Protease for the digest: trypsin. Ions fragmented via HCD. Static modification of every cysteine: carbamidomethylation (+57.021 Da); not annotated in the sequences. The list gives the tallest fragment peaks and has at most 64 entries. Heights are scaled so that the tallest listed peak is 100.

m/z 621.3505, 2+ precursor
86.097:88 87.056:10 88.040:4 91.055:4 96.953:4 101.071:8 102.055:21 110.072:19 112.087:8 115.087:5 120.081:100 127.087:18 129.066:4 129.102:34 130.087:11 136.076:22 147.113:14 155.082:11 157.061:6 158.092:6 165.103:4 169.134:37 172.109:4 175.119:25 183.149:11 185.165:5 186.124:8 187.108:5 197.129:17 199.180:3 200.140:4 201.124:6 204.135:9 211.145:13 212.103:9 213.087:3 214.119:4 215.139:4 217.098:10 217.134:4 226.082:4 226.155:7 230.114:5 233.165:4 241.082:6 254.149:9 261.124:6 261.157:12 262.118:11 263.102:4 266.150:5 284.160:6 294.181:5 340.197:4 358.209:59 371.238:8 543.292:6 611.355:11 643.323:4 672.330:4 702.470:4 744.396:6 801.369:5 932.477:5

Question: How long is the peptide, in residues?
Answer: It contains 13 residues.

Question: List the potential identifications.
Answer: IPVSSFPGVPGGK
Estimated confidence: near certain, 98%
Other candidates: none

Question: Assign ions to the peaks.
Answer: 86.10 (imm. L/I) | 120.08 (imm. F) | 127.09 (PG-28 internal) | 129.10 (y(1)-18) | 130.09 (y(1)-17) | 147.11 (y(1)) | 155.08 (PG internal) | 169.13 (PV-28 internal) | 183.15 (a(2)) | 186.12 (y(2)-18) | 187.11 (y(2)-17) | 197.13 (PV internal) | 204.14 (y(2)) | 211.15 (b(2)) | 212.10 (PGG internal) | 254.15 (PGV internal) | 261.16 (y(3)) | 266.15 (PVS-18 internal) | 284.16 (PVS internal) | 340.20 (y(4)-18) | 358.21 (y(4)) | 611.36 (y(7)) | 932.48 (y(10))